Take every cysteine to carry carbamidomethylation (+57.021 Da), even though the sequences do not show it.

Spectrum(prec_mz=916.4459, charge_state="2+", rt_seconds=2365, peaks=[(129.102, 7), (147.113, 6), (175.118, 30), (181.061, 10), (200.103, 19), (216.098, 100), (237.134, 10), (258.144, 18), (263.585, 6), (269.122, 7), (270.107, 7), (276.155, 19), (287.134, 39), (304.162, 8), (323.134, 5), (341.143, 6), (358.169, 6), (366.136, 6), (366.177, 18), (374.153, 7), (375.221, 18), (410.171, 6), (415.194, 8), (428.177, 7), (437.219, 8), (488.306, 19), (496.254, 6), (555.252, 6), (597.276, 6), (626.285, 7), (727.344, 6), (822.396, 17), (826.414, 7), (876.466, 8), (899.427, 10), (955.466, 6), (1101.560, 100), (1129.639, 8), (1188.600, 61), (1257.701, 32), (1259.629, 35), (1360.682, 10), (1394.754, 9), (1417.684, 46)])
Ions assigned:
147.113  y1
276.155  y2
375.221  y3
488.306  y4
876.466  y7
1101.560  y9
1188.600  y10
1259.629  y11
1360.682  y12
1417.684  y13
216.098  b2
287.134  b3
415.194  b4
129.102  y1-18
258.144  y2-18
269.122  b3-18
270.107  b3-17
555.252  b6-18
626.285  b7-18
200.103  QA internal
341.143  PQD internal
358.169  AQGT internal
428.177  SPQD internal
727.344  PQDCIL internal
First choice: SQAQGTASPQDCILVEK
Assignment confidence: 99%
Alternative assignments: n/a
Modified residues: only the fixed ones | Chemical formula: C75H126N22O29S | Calculated monoisotopic mass: 1830.8782 Da | Bond coverage: 12 of 16 | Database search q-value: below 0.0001 | Source protein: Dehydrogenase, glucose/sorbosone family (MXAN_6745, Q1CXL1) | Protein positions: 24-40 | Taxon: Myxococcus xanthus | Measured neutral mass: 1830.877 Da
Probably co-isolated: VHEAHGAGGPPLIVYTGR (2+), giving y1 175.118, b2 237.134, b3 366.177, y4 496.254, y11 1129.639, y13 1257.701, y14 1394.754

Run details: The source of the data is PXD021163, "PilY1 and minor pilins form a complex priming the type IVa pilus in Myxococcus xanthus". The sample comes from Myxococcus xanthus DK 1622. The sample: strain: DK1622 derivative. Protein digestion was performed with trypsin. The instrument in this experiment was Q Exactive.